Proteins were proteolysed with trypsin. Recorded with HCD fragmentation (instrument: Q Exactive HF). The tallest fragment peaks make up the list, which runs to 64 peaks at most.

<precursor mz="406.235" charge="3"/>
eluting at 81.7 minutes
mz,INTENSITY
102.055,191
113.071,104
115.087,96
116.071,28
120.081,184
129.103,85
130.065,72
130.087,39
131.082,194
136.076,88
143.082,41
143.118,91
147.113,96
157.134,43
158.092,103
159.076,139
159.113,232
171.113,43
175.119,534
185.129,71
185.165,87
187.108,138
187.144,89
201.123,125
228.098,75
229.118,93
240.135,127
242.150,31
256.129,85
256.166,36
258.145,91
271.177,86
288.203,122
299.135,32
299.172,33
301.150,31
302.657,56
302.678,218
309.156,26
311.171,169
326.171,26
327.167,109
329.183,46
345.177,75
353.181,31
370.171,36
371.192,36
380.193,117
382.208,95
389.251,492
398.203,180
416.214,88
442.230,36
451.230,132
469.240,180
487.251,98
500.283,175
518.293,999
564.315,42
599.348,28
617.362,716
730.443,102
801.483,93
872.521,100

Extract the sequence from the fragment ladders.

Precursor m/z 406.235, charge 3+, neutral mass 1215.683 Da.

y series, read from the C-terminus, starting from water plus a proton (19.018):
y1 175.119: +156.101 = R
y2 288.203: +113.084 = L/I
y3 389.251: +101.048 = T
y4 518.293: +129.042 = E
y5 617.362: +99.069 = V
y6 730.443: +113.081 = L/I
y7 801.483: +71.040 = A
y8 872.521: +71.038 = A
Delta mass, final y ion to intact peptide (MH+): 344.17 = a stretch that the mass alone does not identify

b ions: N-terminus first, starting mass one proton (1.007):
b2 159.076: +158.069 = possibly A + S, or G + T (order not shown)
b4 345.177: +186.101 = possibly S + V (order not shown)
b5 416.214: +71.037 = A
b6 487.251: +71.037 = A

That gives <158.069><186.101>AALVETLR; these steps do not settle the rest. I and L are not distinguished.

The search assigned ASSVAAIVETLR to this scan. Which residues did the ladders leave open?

158.069: AS, 158.069 by calculation
186.101: SV, 186.100 by calculation
The peptide's calculated mass is 1215.682 Da.

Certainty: very high, 99%
Assignments:
518.293,y4
617.362,y5
175.119,y1
389.251,y3
159.113,internal SV-CO
131.082,a2
102.055,imm. E
398.203,b5-H2O
469.240,b6-H2O
500.283,y4-H2O
159.076,b2
187.108,internal SV
240.135,internal SVA-H2O
201.123,internal VE-CO
288.203,y2
327.167,b4-H2O
158.092,y1-NH3
730.443,y6
872.521,y8
487.251,b6
115.087,internal AA-CO
229.118,internal VE
801.483,y7
143.118,internal VA-CO
258.145,internal SVA
416.214,b5
271.177,y2-NH3
345.177,b4
228.098,b3-H2O
185.129,internal AI
329.183,internal SVAA
157.134,internal AI-CO
171.113,internal VA
143.082,internal AA
256.166,internal AAI
242.150,internal VAA
599.348,y5-H2O